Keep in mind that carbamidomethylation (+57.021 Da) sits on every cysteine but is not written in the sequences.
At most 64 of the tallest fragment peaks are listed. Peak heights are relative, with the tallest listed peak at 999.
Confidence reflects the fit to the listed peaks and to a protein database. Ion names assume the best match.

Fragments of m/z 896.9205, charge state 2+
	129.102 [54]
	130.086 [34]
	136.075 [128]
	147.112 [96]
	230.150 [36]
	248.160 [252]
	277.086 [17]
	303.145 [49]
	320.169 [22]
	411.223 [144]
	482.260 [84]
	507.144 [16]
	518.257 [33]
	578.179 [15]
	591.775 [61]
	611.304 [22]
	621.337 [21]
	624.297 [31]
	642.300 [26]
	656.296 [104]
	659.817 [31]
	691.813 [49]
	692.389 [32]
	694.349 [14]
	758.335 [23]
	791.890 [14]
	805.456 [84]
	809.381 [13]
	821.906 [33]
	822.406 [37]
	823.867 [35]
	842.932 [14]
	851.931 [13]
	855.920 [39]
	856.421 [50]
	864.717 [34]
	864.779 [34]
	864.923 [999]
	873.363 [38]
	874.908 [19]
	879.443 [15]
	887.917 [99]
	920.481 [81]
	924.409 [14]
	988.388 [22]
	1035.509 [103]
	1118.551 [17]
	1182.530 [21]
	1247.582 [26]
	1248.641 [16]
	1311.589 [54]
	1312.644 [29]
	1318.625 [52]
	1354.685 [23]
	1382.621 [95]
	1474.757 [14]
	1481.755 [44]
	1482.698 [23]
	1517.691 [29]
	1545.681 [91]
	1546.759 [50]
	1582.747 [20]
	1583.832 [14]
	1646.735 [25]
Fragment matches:
147.112 → y1
248.160 → y2
411.223 → y3
482.260 → y4
611.304 → y5
758.335 → y6
873.363 → y7
988.388 → y8
320.169 → b2
621.337 → b5
805.456 → b7
920.481 → b8
1035.509 → b9
518.257 → b9++
591.775 → b10++
1311.589 → b11
656.296 → b11++
1382.621 → b12
691.813 → b12++
1545.681 → b13
1646.735 → b14
823.867 → b14++
129.102 → y1-H2O
130.086 → y1-NH3
230.150 → y2-H2O
303.145 → b2-NH3
1118.551 → b10-CH4SO
1247.582 → b11-CH4SO
1318.625 → b12-CH4SO
1517.691 → a13
864.923 → parent-CH4SO++
887.917 → parent-H2O++
277.086 → internal M(ox)E
136.075 → Imm-Y
Putative peptide: YRISTAIDDM(ox)EAYTK
Match confidence: near certain
Mods: oxidation on M10; Elemental formula: C77H121N19O28S; Mass error: -4.7 ppm; Intensity explained: 80%; Cleavages seen: 10 of 14; From protein: Deoxynucleoside triphosphate triphosphohydrolase SAMHD1 (SAMHD1, Q9Y3Z3); Protein's organism: Homo sapiens; Precursor neutral mass: 1791.826 Da; Order taken from the database: Y1-R2, I3-T5, A6-I7

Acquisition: Species: Homo sapiens. Proteins were cut into peptides with trypsin. Fragmentation by HCD.